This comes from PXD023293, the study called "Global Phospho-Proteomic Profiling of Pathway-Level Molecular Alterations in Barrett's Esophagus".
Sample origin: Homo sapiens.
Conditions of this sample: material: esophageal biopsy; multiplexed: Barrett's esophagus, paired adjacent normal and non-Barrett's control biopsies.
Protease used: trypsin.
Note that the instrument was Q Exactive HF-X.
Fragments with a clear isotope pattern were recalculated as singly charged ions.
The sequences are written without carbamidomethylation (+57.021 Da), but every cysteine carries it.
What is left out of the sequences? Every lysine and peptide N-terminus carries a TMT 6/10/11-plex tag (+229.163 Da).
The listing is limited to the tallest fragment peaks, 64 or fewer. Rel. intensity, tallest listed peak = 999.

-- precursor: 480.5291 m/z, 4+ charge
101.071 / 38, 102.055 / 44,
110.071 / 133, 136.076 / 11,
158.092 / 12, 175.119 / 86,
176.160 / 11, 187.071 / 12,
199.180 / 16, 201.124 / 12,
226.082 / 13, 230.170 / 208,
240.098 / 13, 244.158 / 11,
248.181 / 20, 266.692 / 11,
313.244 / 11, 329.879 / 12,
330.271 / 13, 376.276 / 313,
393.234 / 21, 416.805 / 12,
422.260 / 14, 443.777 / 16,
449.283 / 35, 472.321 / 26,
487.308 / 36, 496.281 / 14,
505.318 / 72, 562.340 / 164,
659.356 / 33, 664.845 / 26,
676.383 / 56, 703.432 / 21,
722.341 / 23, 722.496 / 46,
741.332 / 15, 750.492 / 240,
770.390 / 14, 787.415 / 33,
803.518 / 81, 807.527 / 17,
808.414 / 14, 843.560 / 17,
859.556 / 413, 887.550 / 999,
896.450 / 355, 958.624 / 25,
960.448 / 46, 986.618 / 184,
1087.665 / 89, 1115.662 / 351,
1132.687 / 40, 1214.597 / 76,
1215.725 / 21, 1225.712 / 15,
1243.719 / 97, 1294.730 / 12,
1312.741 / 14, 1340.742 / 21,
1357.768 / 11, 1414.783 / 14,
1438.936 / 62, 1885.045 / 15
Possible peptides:
- YKHVEQNGEK	99%
Modifications: only the fixed ones
Calculated mass: 1918.0881 Da
Mass error: -0.4 ppm
Intensity explained: 76%
Bond coverage: 9 of 9
Protein's organism: Homo sapiens
Residues the ladder does not order: none
What each peak is:
101.071,imm Q
102.055,imm E
110.071,imm H
136.076,imm Y
187.071,internal GE
230.170,cleaved tag
244.158,y(2)-H2O++
376.276,y(1)
393.234,b(1)
487.308,y(2)-H2O
505.318,y(2)
562.340,y(3)
659.356,y(4)-NH3
676.383,y(4)
722.496,a(2)
750.492,b(2)
787.415,y(5)-NH3
859.556,a(3)
887.550,b(3)
958.624,a(4)
986.618,b(4)
1087.665,a(5)
1115.662,b(5)
1215.725,a(6)
1225.712,b(6)-H2O
1243.719,b(6)
1340.742,b(7)-NH3
1357.768,b(7)
1414.783,b(8)